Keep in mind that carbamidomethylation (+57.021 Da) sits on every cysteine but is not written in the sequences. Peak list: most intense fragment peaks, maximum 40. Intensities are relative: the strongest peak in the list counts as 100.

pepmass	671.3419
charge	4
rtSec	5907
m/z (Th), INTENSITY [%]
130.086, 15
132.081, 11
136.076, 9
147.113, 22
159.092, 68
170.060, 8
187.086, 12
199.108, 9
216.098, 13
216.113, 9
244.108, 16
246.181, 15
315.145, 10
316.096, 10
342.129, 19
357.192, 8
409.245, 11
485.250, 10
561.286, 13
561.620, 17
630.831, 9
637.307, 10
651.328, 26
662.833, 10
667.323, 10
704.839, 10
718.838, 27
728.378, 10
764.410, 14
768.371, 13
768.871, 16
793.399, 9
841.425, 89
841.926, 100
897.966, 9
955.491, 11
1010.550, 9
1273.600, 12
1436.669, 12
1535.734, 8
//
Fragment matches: y13 2+ isotope at 841.926, y13 2+ at 841.425, immonium W at 159.092, y1 at 147.113, int. PED at 342.129, y13 3+ isotope at 561.620, int. GW at 244.108, y2 at 246.181, y1-NH3 at 130.086, y13 3+ at 561.286, int. QS at 216.098, y3 at 409.245, int. WQ at 315.145, y11 2+ at 728.378, y5 at 667.323, b4 at 485.250, y14 2+ at 897.966, immonium Y at 136.076, int. GW-CO at 216.113, b3 at 357.192
First choice: LGWQSTTNLPEDLKERFEEYVK
How sure: 0.90
Next best: none in contention
Elemental formula: C121H184N30O39
Calculated monoisotopic mass: 2681.3337 Da
Mass error: +1.8 ppm
Explained intensity: 66%
Backbone bonds with an ion: 9 of 21
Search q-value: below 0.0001
Protein: NAD-dependent epimerase/dehydratase domain-containing protein (KK1_006846, A0A151U4L8)
Protein positions: 356-377

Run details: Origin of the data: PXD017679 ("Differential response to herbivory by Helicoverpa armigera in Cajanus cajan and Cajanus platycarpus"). The specimen is from Cajanus cajan. Recorded for this sample: material: leaf. The digest was prepared with trypsin. Spectrometer: Q Exactive HF.